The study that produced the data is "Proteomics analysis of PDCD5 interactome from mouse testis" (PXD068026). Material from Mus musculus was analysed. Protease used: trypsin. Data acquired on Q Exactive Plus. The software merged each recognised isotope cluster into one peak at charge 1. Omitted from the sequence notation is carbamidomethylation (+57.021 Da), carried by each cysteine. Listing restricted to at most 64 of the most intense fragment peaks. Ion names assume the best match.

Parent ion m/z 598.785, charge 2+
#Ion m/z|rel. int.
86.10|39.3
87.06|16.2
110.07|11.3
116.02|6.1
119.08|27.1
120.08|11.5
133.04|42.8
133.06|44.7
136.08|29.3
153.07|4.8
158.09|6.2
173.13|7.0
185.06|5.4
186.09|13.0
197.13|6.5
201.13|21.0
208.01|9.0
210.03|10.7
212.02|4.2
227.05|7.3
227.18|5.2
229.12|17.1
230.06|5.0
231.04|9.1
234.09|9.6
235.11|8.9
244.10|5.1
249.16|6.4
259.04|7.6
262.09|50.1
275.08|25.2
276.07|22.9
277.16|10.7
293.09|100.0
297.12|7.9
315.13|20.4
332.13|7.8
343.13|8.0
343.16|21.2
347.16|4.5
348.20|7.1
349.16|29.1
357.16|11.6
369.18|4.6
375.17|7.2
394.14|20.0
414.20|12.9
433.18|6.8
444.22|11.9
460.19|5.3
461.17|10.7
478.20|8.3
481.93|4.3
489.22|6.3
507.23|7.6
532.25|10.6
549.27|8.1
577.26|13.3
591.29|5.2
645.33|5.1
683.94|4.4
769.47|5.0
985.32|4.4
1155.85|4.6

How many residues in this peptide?
Length: 10 residues.

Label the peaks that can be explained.
133.06 y1+; 293.09 y2+; 394.14 y3+; 507.23 y4+; 229.12 b2+; 343.16 b3+; 414.20 b4+; 577.26 b5+; 275.08 y2-H2O+; 276.07 y2-NH3+; 489.22 y4-H2O+; 201.13 a2+; 549.27 a5+; 297.12 int ENA-H2O; 315.13 int ENA; 348.20 int AYI; 349.16 int NAY; 357.16 int LTC-H2O; 375.17 int LTC; 478.20 int ENAY; 86.10 immonium L/I; 87.06 immonium N; 133.04 immonium C(cam); 136.08 immonium Y

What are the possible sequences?
VENAYILTCN
Confidence: very high, 99%
Other candidates: n/a

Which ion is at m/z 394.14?
The peak at m/z 394.14 is the ion y3+, which here means the last 3 residues (TCN), charge 1+.